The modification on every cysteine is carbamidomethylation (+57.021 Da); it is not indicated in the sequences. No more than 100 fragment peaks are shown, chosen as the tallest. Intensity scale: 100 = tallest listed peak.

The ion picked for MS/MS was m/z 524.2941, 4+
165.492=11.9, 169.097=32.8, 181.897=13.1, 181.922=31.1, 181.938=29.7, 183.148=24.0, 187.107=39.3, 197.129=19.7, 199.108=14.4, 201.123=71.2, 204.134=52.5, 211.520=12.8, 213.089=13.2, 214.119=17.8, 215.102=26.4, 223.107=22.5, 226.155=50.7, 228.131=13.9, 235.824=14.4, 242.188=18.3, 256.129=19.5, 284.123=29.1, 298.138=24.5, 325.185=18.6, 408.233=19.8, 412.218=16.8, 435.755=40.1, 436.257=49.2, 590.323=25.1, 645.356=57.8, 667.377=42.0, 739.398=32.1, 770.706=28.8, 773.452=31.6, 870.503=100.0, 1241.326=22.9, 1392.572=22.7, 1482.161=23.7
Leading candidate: VDLKGPEVDISAPKVNIDGK
Match confidence: fairly confident, 90%
Modified residues: none; Calculated monoisotopic mass: 2093.1368 Da; Matched intensity: 43%; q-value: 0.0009; Source protein: AHNAK nucleoprotein (Ahnak, E9Q616); Observed mass: 2093.147 Da; Order not shown by the fragments: V1-D2, L3-E7, V8-A12, V15-D18, G19-K20
Labelled peaks:
| m/z | ion |
|---|---|
| 204.134 | y2 +GK |
| 645.356 | y6 |
| 773.452 | y7 +K |
| 870.503 | y8 +P |
| 435.755 | y8(2+) |
| 215.102 | b2 +VD |
| 739.398 | b7 |
| 187.107 | a2 |
| 256.129 | int(SAP) |
| 284.123 | int(GPE) |
| 412.218 | int(KGPE) |
| 667.377 | int(PKVNID) |

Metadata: Material from Mus musculus was analysed. Proteins were digested with trypsin. The instrument was Q Exactive.